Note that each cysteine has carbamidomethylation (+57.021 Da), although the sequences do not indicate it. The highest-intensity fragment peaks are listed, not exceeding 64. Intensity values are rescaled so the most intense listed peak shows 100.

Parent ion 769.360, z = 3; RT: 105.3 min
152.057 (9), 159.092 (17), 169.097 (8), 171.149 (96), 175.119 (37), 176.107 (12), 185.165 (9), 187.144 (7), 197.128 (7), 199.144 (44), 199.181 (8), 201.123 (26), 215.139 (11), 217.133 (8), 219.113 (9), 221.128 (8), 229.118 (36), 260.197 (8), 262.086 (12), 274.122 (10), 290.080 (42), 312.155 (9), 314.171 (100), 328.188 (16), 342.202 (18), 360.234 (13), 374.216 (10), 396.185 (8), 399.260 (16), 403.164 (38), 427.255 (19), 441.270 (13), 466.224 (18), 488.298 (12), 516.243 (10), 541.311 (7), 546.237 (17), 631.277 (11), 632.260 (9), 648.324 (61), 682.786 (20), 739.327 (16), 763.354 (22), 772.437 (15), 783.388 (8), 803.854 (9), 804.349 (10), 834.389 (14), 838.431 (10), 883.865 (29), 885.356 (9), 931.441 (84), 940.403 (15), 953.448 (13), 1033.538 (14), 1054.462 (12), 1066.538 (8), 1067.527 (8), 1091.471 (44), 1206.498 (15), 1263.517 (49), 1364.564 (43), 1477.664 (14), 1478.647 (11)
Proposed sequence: VVDLLCELTGDCPADCGAGKR
Reliability: 99%
Not ruled out: none
Modifications: only the fixed ones
Molecular formula: C93H156N28O34S3
Calculated mass: 2305.0501 Da
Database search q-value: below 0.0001
Source protein: Lipoprotein (SPO2936, Q5LPB3)
Precursor neutral mass: 2305.058 Da
Fragment annotation:
ion	m/z
y1	175.119
y3	360.234
y5	488.298
y6	648.324
y7	763.354
y8	834.389
y9	931.441
y9^2	466.224
y10	1091.471
y10^2	546.237
y11	1206.498
y12	1263.517
y12^2	632.260
y13	1364.564
y13^2	682.786
y14	1477.664
y14^2	739.327
y15^2	803.854
y16^2	883.865
y17^2	940.403
y19^2	1054.462
b2	199.144
b3	314.171
b4	427.255
a2	171.149
a4	399.260
int. PA	169.097
int. LT-28	187.144
int. LT-18	197.128
int. DL-28	201.123
int. LT	215.139
int. DL	229.118
int. CE-28	262.086
int. LC	274.122
int. CE	290.080
int. VDL	328.188
int. DLL	342.202
int. LCE	403.164
int. VDLL	441.270
y15^2 isotope	804.349

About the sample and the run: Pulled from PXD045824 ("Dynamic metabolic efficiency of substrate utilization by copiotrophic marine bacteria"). Species listed for the study: Alteromonas macleodii and Ruegeria pomeroyi DSS-3. The sample: strain: DSS-3; material: cells; medium: glucose + acetate. Proteins were subjected to digestion with trypsin. Spectrometer: Orbitrap Fusion.